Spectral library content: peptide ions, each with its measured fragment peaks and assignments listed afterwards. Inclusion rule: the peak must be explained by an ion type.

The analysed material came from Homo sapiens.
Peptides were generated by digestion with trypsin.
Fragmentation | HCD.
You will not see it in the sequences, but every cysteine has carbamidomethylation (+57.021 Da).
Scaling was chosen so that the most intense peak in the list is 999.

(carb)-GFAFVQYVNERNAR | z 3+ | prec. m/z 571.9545
120.081  727 = imm F
175.119  64 = y1
191.118  52 = internal-FA-CO
219.114  63 = internal-FA
228.134  38 = internal-VQ
248.103  539 = b2
319.140  377 = b3
429.731  46 = y7++
466.209  62 = b4
511.262  148 = y8++
516.299  37 = y4
566.779  97 = y9-NH3++
575.292  507 = y9++
624.826  707 = y10++
689.854  65 = y11-NH3++
698.361  999 = y11++
733.879  628 = y12++
742.352  107 = y6-NH3
807.414  55 = y13++
1004.485  109 = y8-NH3
1132.550  67 = y9-NH3
Estimated confidence: confident

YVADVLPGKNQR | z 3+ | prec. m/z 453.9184
136.076  388 = imm Y
143.118  12 = internal-VA-CO
171.114  10 = internal-VA
175.119  30 = y1
235.144  628 = a2
263.139  195 = b2
283.175  14 = internal-PGK
286.140  226 = internal-VAD
350.199  199 = y6++
399.224  49 = internal-ADVL
406.742  60 = y7++
417.223  27 = y3
456.276  88 = y8++
513.788  102 = y9++
540.301  12 = y10-H2O++
549.308  999 = y10++
598.843  170 = y11++
602.337  39 = y5
699.391  467 = y6
758.412  11 = b7
812.475  40 = y7
Estimated confidence: confident